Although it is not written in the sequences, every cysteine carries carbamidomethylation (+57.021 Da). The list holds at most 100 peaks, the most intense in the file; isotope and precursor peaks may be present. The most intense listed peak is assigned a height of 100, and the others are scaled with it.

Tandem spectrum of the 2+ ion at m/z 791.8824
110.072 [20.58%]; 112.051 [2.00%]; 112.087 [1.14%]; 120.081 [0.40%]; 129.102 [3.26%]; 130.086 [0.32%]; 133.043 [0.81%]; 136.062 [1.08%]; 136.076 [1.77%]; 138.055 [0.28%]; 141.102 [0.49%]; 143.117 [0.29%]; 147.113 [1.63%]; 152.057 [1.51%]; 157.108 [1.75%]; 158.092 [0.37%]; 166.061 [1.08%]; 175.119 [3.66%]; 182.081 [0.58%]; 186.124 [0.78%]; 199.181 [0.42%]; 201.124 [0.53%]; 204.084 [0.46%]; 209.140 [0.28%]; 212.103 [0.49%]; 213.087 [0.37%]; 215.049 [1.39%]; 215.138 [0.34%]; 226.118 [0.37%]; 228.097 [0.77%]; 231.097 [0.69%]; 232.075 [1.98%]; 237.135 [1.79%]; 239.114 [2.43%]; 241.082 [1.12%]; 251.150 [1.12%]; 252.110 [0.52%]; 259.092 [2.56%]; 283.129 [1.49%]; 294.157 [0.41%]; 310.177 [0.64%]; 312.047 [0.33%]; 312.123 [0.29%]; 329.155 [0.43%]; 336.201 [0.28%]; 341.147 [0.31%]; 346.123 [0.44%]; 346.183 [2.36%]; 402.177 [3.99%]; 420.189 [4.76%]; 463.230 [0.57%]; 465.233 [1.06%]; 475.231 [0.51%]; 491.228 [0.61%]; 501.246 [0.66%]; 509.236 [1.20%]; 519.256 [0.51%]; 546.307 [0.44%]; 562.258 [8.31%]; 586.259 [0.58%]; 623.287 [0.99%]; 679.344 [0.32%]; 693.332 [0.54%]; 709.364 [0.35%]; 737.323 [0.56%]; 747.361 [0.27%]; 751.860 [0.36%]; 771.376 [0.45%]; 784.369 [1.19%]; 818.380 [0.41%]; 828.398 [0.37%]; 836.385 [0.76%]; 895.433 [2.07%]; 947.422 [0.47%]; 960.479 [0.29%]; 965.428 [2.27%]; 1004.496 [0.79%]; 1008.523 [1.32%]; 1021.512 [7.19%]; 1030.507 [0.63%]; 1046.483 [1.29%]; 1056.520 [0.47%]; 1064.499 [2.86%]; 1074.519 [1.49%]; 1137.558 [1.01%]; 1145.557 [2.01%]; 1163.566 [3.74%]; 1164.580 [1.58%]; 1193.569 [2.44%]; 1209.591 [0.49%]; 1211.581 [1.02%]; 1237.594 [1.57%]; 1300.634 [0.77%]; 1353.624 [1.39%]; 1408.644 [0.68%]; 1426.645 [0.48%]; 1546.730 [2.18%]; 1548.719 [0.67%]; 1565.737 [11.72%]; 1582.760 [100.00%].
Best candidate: RGPGLYYVDSEGNR (prob. 60%)
Annotation:
1582.760 p
562.258 y5
1021.512 b9
175.119 y1
346.183 y3
136.076 immonium Y
157.108 y1-H2O
1237.594 b11
112.087 immonium R-NH3
1408.644 b13
475.231 y4
1209.591 a11
329.155 y3-NH3
294.157 b3-NH3
158.092 y1-NH3

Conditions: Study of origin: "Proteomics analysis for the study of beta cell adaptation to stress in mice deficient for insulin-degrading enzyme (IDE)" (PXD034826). This one is from Mus musculus. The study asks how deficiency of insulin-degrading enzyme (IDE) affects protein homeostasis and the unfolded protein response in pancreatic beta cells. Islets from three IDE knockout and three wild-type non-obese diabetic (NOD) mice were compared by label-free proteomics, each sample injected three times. Recorded for this sample: strain: NOD; material: pancreatic islets. The protein sample was treated with trypsin for digestion. Acquired on timsTOF. The software merged each recognised isotope cluster into one peak at charge 1.